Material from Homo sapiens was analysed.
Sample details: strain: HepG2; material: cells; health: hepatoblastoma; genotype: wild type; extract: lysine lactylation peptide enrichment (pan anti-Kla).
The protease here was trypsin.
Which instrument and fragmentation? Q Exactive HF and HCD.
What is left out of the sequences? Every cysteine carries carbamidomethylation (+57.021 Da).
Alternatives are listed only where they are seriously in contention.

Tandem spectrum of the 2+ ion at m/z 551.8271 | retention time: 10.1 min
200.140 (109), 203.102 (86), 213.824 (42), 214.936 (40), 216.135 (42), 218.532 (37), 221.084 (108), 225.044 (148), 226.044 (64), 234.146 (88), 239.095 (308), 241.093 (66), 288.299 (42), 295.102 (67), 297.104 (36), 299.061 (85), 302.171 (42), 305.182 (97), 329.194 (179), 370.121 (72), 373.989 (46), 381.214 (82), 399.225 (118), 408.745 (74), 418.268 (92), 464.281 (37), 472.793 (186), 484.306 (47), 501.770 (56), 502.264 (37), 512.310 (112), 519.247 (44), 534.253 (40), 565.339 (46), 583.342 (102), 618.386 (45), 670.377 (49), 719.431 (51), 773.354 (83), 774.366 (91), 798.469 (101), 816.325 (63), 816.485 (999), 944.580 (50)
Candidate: SAKPTK(+72.02)LASK - leaning
Measured neutral mass: 1101.640 Da
Peak assignments: 200.140 internal-AK | 216.135 y2-H2O | 234.146 y2 | 302.171 internal-TK(+72.02) | 305.182 y3 | 381.214 internal-PTK(+72.02)-H2O | 399.225 internal-PTK(+72.02) | 408.745 y7(2+) | 418.268 y4 | 464.281 y8-NH3(2+) | 472.793 y8(2+) | 512.310 internal-PTK(+72.02)L | 583.342 internal-PTK(+72.02)LA | 618.386 y5 | 670.377 internal-PTK(+72.02)LAS | 719.431 y6 | 798.469 b7 | 816.485 y7 | 944.580 y8